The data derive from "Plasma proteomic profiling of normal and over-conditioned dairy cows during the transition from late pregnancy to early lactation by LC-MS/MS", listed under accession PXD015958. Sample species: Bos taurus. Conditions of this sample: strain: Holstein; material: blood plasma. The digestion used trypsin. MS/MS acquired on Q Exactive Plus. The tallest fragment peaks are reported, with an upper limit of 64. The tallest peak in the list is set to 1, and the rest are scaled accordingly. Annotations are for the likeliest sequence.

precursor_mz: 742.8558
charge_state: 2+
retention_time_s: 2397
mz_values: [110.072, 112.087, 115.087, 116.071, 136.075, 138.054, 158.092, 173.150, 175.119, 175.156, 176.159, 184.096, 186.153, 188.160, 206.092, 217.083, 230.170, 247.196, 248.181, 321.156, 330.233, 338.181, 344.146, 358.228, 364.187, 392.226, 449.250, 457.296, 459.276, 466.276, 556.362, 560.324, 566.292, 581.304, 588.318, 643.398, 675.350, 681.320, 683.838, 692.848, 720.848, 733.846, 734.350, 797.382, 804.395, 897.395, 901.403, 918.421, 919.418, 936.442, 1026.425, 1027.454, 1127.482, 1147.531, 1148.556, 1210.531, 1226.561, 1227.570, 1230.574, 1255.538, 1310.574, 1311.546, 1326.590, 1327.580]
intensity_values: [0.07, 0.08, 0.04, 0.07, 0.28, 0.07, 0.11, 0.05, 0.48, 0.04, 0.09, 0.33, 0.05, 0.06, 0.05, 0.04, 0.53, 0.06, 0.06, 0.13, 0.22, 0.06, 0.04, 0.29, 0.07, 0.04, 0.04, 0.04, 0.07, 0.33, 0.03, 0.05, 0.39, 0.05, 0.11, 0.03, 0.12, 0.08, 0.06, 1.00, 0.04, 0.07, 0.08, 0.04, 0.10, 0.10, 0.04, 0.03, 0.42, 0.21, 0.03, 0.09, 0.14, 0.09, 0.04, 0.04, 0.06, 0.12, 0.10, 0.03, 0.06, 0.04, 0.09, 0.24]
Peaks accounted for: cleaved tag (230.170) | y1 (175.119) | b6 (919.418) | y3 (566.292) | b1 (358.228) | imm Y (136.075) | a1 (330.233) | y8 (1127.482) | y2-NH3 (321.156) | b4 (675.350) | b3 (588.318) | y1-NH3 (158.092) | b5 (804.395) | y6 (897.395) | b7 (1147.531) | parent-H2O++ isotope (734.350) | y4 (681.320) | imm R-NH3 (112.087) | b2 (459.276) | parent-H2O++ (733.846) | y2 (338.181) | a3 (560.324) | b6-H2O (901.403) | int(ES) (217.083) | int(DK[Succinyl]) (344.146) | y7 (1026.425)
Peptide matches: {"[TMT6plex]-QTESEDK[Succinyl]YR": 0.90}
PTMs: a TMT 6/10/11-plex tag on the N-terminus and succinylation on K7
Calculated mass: 1483.6994 Da
Error: -1.6 ppm
Explained intensity: 51%
Measured neutral mass: 1483.697 Da
Order taken from the database: none